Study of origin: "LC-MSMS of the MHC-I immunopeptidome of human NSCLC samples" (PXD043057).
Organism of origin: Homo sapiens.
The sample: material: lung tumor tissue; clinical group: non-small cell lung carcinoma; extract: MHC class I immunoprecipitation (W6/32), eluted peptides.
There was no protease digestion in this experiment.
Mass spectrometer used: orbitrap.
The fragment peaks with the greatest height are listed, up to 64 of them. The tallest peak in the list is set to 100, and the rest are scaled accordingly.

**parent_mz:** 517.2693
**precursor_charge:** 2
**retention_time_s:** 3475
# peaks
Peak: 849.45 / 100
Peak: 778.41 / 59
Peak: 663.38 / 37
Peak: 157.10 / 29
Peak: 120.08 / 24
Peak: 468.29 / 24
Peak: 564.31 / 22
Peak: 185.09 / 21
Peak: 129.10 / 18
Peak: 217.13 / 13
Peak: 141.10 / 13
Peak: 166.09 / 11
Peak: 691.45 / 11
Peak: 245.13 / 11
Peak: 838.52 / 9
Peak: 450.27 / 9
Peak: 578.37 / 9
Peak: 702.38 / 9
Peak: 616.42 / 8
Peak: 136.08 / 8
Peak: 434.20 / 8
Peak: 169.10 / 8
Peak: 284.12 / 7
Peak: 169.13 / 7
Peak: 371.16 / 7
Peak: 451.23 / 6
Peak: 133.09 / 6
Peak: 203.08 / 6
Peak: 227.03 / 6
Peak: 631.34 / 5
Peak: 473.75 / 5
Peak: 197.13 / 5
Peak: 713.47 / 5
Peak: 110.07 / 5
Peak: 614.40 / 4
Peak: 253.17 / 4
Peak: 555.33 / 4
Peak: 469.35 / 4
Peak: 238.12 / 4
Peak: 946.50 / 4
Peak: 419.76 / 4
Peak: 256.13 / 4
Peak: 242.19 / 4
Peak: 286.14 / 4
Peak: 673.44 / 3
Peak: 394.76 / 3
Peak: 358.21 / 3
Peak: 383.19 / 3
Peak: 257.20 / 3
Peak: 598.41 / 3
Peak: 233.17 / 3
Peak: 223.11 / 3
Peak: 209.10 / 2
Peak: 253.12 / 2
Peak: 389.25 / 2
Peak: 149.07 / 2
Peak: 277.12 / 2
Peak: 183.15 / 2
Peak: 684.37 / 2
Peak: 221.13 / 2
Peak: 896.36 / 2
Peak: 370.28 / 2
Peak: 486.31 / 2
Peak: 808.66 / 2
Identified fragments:
849.45	y7
778.41	y6
663.38	y5
157.10	a2
120.08	F immonium
564.31	y4
185.09	b2
141.10	int PA-CO
166.09	y1
434.20	y3-NH3
169.10	int PA
284.12	int PAD
371.16	b4
451.23	y3
473.75	y8++
238.12	b3-H2O
946.50	y8
256.13	b3
286.14	int ADV
383.19	int PADV
277.12	y2-H2O
Sequence: SPADVIREF (99%)
Modified residues: none | Error: +0.0 ppm | Species: Homo sapiens
Another precursor seems to contribute: VPFLKKVGF (2+), giving b2 197.13, y2 223.11, y4 450.27, y5 578.37, y6 691.45, b6 713.47, y7 838.52